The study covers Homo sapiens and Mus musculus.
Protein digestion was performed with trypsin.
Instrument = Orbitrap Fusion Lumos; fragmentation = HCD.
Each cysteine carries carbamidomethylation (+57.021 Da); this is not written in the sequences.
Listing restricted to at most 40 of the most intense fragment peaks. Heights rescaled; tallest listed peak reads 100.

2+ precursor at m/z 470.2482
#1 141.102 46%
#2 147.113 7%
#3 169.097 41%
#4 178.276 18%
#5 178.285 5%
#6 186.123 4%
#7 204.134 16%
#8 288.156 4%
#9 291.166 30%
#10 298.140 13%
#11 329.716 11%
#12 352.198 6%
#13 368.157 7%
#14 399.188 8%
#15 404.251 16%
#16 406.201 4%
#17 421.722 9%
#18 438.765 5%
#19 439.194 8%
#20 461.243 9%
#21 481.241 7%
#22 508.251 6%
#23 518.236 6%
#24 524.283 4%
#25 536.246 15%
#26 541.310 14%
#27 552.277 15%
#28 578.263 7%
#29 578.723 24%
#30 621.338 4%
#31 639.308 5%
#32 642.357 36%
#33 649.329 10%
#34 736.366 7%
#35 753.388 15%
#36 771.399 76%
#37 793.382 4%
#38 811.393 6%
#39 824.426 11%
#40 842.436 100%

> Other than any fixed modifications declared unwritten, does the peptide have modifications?
No, there is none to report.

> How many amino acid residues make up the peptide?
Length: 9 residues.

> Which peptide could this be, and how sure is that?
PAETHLSGK, probability 0.99

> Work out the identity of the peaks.
ion	m/z
y(8)	842.436
y(7)	771.399
a(2)	141.102
b(2)	169.097
y(6)	642.357
y(3)	291.166
y(2)	204.134
y(4)	404.251
y(7)-H2O	753.388
b(5)	536.246
y(5)	541.310
b(3)	298.140
y(8)-H2O	824.426
b(6)	649.329
parent-H2O++	461.243
y(8)++	421.722
int(AETH)	439.194
b(4)	399.188
int(ETH)	368.157
y(1)	147.113
int(ETHL)	481.241
b(7)	736.366
a(5)	508.251
int(THL)	352.198
b(5)-H2O	518.236
y(2)-H2O	186.123
y(5)-NH3	524.283
b(8)	793.382
a(6)	621.338

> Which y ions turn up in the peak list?
y1, y2, y3, y4, y5, y6, y7 and y8.

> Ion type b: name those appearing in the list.
b2, b3, b4, b5, b6, b7 and b8.

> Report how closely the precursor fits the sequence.
The calculated value is m/z 470.2483, and the resulting error is -0.3 ppm.